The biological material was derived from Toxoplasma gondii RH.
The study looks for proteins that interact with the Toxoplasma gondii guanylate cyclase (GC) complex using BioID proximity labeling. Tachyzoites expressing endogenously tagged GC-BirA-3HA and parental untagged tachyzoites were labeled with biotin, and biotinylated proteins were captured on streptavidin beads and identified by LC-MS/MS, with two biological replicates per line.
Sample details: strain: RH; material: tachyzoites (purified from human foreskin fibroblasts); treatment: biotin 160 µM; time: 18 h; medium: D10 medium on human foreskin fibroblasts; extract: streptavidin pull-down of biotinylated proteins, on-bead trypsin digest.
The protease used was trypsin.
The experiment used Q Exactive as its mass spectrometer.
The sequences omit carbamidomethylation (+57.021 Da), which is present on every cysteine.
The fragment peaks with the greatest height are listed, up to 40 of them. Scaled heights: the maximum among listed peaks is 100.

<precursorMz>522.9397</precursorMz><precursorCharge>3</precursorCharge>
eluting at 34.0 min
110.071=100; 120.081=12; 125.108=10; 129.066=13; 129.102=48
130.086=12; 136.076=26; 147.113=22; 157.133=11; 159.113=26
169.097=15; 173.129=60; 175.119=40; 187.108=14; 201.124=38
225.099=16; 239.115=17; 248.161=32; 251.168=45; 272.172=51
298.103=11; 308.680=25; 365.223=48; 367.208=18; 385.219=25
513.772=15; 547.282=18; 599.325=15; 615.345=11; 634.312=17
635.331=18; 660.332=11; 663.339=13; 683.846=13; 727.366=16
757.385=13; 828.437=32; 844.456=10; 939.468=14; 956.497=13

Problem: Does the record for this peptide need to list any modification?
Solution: No, none to report.

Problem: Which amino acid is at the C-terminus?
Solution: Lysine, symbol K.

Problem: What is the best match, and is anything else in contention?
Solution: LSVSSHQGSWLHTK (0.99)

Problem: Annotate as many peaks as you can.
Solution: 147.11 [y1]; 248.16 [y2]; 385.22 [y3]; 828.44 [y7]; 956.50 [y8]; 547.28 [y9++]; 634.31 [y11++]; 683.85 [y12++]; 727.37 [y13++]; 201.12 [b2]; 660.33 [b12++]; 129.10 [y1-H2O]; 130.09 [y1-NH3]; 367.21 [y3-H2O]; 939.47 [y8-NH3]; 173.13 [a2]; 159.11 [int(SV-CO)]; 169.10 [int(SV-H2O)]; 187.11 [int(SV)]; 225.10 [int(SH)]; 239.12 [int(HT)]; 110.07 [immonium H]

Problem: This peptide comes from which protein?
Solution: Acetyl-CoA carboxylase ACC1 (TGVEG_221320, B9QH60), residues 1701 to 1714 (shared; other genes: 1).

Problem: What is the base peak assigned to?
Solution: The ion immonium H accounts for m/z 110.071: the immonium ion of histidine.

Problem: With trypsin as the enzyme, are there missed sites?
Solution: The peptide contains none.